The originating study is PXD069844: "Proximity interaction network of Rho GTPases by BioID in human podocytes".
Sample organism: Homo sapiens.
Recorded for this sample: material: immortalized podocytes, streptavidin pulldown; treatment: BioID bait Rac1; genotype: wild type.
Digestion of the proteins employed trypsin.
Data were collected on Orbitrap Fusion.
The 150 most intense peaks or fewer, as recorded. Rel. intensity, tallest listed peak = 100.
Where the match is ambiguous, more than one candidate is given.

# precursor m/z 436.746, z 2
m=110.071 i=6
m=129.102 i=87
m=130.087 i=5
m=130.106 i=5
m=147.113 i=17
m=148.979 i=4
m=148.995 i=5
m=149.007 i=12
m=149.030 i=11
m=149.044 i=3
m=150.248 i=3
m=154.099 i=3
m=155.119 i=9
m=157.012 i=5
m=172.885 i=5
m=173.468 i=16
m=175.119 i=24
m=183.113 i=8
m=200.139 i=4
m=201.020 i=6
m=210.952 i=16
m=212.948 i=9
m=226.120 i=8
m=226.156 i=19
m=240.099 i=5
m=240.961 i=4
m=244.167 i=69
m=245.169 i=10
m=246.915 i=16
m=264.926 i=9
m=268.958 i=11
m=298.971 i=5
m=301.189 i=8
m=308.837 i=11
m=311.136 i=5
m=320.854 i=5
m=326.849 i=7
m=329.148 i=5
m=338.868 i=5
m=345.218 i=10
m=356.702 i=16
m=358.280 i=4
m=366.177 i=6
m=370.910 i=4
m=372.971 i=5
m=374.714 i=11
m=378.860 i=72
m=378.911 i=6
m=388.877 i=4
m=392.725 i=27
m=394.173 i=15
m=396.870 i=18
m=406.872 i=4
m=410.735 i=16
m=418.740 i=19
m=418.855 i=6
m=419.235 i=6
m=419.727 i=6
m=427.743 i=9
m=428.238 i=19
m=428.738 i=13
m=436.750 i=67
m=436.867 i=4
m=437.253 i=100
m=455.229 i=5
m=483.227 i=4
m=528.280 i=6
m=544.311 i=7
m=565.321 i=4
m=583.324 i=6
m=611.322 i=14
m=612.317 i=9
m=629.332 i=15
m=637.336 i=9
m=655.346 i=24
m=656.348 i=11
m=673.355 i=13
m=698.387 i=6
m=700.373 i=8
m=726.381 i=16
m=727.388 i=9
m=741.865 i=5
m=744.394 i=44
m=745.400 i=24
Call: KAT(fo)GAATPK
Certainty: probable
PTMs: formylation on T3
Calculated mass: 871.4763 Da
Matched intensity: 46%
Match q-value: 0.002
From protein: Histone H1.4 (H1-4, P10412)
Measured neutral mass: 871.477 Da
Assigned peaks:
147.113 y_1
244.167 y_2
345.218 y_3
544.311 y_6
673.355 y_7
744.394 y_8
200.139 b_2
528.280 b_6
629.332 b_7
726.381 b_8
129.102 y_1-H2O
130.087 y_1-NH3
226.156 y_2-H2O
655.346 y_7-H2O
183.113 b_2-NH3
611.322 b_7-H2O
301.189 a_3
698.387 a_8
427.743 parent-H2O 2+
428.238 parent-NH3 2+
436.750 parent 2+
329.148 internal AT(fo)GA
130.106 y_1-H2O isotope
245.169 y_2 isotope
428.738 parent-NH3 2+ isotope
656.348 y_7-H2O isotope
727.388 b_8 isotope
745.400 y_8 isotope